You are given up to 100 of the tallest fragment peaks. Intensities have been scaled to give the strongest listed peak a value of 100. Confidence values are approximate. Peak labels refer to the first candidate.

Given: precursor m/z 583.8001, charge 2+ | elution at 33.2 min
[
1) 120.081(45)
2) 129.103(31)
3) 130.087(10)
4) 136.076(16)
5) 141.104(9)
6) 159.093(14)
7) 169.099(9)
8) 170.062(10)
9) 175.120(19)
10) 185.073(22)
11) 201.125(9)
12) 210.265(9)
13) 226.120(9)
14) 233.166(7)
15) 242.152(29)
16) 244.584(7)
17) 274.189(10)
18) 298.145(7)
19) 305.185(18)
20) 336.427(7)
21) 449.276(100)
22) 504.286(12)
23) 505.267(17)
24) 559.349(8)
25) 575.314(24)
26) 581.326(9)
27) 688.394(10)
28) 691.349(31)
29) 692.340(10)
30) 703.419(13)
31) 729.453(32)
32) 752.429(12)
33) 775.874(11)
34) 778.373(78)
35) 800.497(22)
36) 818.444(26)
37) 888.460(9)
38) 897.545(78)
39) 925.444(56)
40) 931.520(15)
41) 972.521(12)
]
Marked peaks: 305.185 y3 +SAK; 505.267 y5 +AE; 691.349 y6 +W; 778.373 y7 +S; 925.444 y8 +F; 242.152 b3 +AGL; 129.103 y1-H2O; 130.087 y1-NH3; 201.125 y2-NH3; 120.081 imm F; 159.093 imm W
Best hit: AGLFSWAESAK [very high, 99%]
Chemical formula: C54H79N13O16
Error: +7.6 ppm
Intensity explained: 38%
Measured neutral mass: 1165.586 Da

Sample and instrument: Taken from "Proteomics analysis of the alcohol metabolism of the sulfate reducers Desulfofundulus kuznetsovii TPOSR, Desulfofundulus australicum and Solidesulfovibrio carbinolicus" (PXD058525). Proteins were digested with trypsin. How were the spectra acquired? On Orbitrap Exploris 480, using HCD.